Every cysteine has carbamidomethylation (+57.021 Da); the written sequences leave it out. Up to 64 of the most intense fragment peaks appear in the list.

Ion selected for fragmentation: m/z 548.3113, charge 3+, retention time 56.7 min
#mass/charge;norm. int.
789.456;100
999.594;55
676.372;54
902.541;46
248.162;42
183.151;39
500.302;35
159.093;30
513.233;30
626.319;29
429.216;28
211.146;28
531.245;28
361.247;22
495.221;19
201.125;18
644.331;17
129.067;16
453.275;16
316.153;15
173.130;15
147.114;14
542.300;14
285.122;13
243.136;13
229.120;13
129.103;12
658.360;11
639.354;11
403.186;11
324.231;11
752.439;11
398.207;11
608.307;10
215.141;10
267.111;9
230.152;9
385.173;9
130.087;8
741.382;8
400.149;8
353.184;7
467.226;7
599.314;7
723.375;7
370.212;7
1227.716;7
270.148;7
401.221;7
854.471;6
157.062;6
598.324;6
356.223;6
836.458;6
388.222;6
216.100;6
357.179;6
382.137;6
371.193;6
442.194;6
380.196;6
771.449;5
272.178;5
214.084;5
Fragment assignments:
147.114  y1 +K
248.162  y2 +T
361.247  y3 +L
676.372  y5 +EW
789.456  y6 +L
902.541  y7 +L
999.594  y8 +P
500.302  y8(2+)
1227.716  y10 +DL
129.067  b2 +AG
216.100  b3 +S
531.245  b6 +SID
644.331  b7 +L
741.382  b8 +P
854.471  b9 +L
129.103  y1-H2O
130.087  y1-NH3
230.152  y2-H2O
658.360  y5-H2O
771.449  y6-H2O
285.122  b4-H2O
398.207  b5-H2O
513.233  b6-H2O
626.319  b7-H2O
723.375  b8-H2O
836.458  b9-H2O
173.130  int SI-CO
183.151  int LP-CO
201.125  int SI
211.146  int LP
215.141  int LT
229.120  int ID
243.136  int LE
316.153  int SID
324.231  int LPL
356.223  int LLE
401.221  int WLT
403.186  int SSID
429.216  int LEW
453.275  int PLLE
542.300  int LLEW
639.354  int PLLEW
752.439  int PLLEWL
159.093  immonium W
Best candidate: AGSSIDLPLLEWLTK
Posterior probability: 99%
Molecular formula: C76H123N17O23 | Calculated monoisotopic mass: 1641.8978 Da | Intensity explained: 86% | Bond coverage: 11 of 14 | Residues the ladder does not order: A1-G2, S4-I5, E11-W12

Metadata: In terms of species, the sample is from Homo sapiens. The method of fragmentation was HCD.